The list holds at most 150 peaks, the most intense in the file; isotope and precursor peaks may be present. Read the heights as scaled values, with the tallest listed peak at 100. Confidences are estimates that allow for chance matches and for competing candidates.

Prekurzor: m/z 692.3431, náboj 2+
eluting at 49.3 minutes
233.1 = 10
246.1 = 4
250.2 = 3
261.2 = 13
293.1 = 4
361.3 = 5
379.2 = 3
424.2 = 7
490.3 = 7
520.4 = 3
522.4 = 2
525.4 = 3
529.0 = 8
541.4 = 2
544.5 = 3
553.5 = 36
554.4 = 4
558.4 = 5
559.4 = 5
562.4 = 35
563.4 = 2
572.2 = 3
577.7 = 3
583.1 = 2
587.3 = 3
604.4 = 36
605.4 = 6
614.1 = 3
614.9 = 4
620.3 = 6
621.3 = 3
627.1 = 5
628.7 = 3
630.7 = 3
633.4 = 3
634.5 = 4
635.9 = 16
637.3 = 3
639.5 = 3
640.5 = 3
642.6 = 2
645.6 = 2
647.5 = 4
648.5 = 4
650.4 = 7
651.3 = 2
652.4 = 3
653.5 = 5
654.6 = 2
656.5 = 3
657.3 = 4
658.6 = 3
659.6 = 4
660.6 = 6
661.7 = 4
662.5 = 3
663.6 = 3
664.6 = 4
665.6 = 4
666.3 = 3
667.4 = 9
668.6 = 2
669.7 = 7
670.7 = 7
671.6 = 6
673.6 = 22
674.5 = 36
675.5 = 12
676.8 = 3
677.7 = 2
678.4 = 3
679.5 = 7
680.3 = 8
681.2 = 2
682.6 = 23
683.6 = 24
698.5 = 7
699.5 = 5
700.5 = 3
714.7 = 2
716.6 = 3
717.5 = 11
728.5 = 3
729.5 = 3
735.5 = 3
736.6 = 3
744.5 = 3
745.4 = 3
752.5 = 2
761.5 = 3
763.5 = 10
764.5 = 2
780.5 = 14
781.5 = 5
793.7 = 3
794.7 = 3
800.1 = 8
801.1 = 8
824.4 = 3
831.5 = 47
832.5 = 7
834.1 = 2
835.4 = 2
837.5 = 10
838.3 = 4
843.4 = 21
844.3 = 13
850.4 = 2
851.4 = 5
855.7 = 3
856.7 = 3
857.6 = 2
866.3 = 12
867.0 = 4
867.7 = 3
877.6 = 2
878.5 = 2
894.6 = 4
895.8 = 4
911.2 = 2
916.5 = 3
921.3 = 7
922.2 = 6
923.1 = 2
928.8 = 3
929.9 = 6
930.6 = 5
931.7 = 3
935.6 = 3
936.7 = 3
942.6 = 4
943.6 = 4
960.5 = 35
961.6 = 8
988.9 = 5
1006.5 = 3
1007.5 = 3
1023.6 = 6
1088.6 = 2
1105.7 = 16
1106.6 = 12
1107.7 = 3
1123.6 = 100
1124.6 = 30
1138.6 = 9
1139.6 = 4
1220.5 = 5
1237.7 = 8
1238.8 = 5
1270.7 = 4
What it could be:
#1 IFYENINEDVK | high, 99%
PTMs: none
Formula: C63H94N14O21
Monoisotopic mass: 1382.6718 Da
Backbone bonds with an ion: 10 of 10
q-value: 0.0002
Protein match: DNA helicase, UvrD/REP type (CD630_13300, Q18BJ7)
Taxon: Clostridioides difficile
Ions assigned: 1123.6 is y9 | 831.5 is y7 | 604.4 is y5 | 553.5 is b4 or y9-18^2+ | 562.4 is y9^2+ | 960.5 is y8 | 1124.6 is y9 13C | 683.6 is precursor-18^2+ | 635.9 is y10^2+ | 1105.7 is y9-18 | 780.5 is b6 | 261.2 is b2 | 1106.6 is y9-18 13C | 717.5 is y6 | 233.1 is a2 | 763.5 is b6-17 | 1138.6 is b9 | 667.4 is b5 | 1237.7 is b10 | 961.6 is y8 13C | 490.3 is y4 | 650.4 is b5-17 | 832.5 is y7 13C | 605.4 is y5 13C | 1023.6 is b8 | 781.5 is b6 13C | 1238.8 is b10 13C | 361.3 is y3 | 1270.7 is y10 | 894.6 is b7 | 1139.6 is b9 13C | 1006.5 is b8-17 | 525.4 is a4 | 587.3 is y5-17 | 764.5 is b6-17 13C | 651.3 is b5-17 13C | 668.6 is b5 13C

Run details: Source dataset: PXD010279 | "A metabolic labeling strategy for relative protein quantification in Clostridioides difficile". The material is from Clostridioides difficile 630. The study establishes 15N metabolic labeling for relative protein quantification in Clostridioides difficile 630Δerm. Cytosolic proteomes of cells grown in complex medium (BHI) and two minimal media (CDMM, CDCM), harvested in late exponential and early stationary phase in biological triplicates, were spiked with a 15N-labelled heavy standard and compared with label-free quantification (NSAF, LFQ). Sample conditions: strain: 630Δerm; material: cells; extract: cytosolic protein fraction; medium: brain heart infusion (BHI) complex medium; time: late exponential phase; internal standard: 15N-labelled cells grown on 15N-CDCM. Digestion enzyme: trypsin. Fragmentation by CID; spectra measured on LTQ Orbitrap Velos. Fragment tolerance: 0.5 m/z.